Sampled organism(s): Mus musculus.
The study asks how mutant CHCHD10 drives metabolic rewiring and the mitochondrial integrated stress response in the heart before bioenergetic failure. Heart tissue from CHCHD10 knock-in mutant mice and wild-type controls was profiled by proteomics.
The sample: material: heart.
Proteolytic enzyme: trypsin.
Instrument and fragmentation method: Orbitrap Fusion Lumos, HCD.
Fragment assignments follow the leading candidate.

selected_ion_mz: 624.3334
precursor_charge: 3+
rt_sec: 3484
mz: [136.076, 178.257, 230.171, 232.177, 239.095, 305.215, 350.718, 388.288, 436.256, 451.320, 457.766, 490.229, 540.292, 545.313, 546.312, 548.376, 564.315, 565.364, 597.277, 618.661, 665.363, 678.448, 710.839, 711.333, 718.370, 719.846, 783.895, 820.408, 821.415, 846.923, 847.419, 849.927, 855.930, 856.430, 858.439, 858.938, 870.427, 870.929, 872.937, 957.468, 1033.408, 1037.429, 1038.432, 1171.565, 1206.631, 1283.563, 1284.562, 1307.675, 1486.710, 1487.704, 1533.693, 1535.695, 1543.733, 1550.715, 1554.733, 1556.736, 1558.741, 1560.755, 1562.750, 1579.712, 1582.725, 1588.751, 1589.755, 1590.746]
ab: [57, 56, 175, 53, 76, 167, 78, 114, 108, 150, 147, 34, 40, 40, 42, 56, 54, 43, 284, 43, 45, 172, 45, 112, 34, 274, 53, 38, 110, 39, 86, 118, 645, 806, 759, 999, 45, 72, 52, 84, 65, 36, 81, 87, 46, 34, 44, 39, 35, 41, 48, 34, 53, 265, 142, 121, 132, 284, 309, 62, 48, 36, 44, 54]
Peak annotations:
451.320 → y1 +K[+304.2071]
565.364 → y2 +N
678.448 → y3 +L
457.766 → y5^2 +VD[+21.9819]
1206.631 → y7 +YE
1307.675 → y8 +T
718.370 → y9^2 +Q
436.256 → b1 +[+304.2071]-M
564.315 → b2 +Q
665.363 → b3 +T
957.468 → b5 +YE
618.661 → prec-17^3
136.076 → immonium Y
305.215 → tag ion
Matches:
1. [+304.2071]-MQTYEVDLNK[+304.2071] with a sodium ion in place of a proton (+21.982 Da) (unlocalised) - weak
Precursor neutral mass: 1869.978 Da